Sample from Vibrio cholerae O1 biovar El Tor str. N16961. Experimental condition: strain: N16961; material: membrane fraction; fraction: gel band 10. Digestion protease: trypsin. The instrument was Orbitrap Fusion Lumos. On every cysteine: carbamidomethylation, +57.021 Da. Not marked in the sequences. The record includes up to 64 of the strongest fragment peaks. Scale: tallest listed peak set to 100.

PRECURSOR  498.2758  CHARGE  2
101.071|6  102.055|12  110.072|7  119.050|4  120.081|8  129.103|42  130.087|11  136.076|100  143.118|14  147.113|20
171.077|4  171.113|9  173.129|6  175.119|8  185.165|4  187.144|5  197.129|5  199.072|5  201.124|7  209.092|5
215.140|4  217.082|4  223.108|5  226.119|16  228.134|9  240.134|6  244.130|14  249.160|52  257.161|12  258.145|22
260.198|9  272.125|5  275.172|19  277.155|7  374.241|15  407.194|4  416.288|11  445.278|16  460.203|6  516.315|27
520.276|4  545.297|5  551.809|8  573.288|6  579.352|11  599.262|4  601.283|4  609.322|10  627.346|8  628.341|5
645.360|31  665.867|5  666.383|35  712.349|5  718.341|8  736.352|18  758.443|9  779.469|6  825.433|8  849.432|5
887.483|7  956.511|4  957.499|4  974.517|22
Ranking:
1. ESISYGVIK	99%
Molecular formula: C45H74N10O15; Error: +3.5 ppm; Share of listed intensity explained: 39%; Source protein: Fructose-bisphosphate aldolase (VC_0478, Q9KUN7); Position in protein: 276-284; Taxon: Vibrio cholerae
Ion assignments: [(102.055, "a1"), (129.103, "y1-18"), (130.087, "y1-17"), (136.076, "imm. Y"), (147.113, "y1"), (199.072, "b2-18"), (217.082, "b2"), (260.198, "y2"), (407.194, "internal SYGV"), (416.288, "y4"), (579.352, "y5"), (666.383, "y6"), (718.341, "b7-18"), (736.352, "b7"), (779.469, "y7"), (849.432, "b8")]
Further peaks fit a co-eluting peptide: YIDKSEIEAAVQK (3+, m/z 498.60): y2 275.172, b2 277.155, y3 374.241, y4 445.278, y5 516.315, b4 520.276, y6 645.360, y7 758.443, y8 887.483, y9 974.517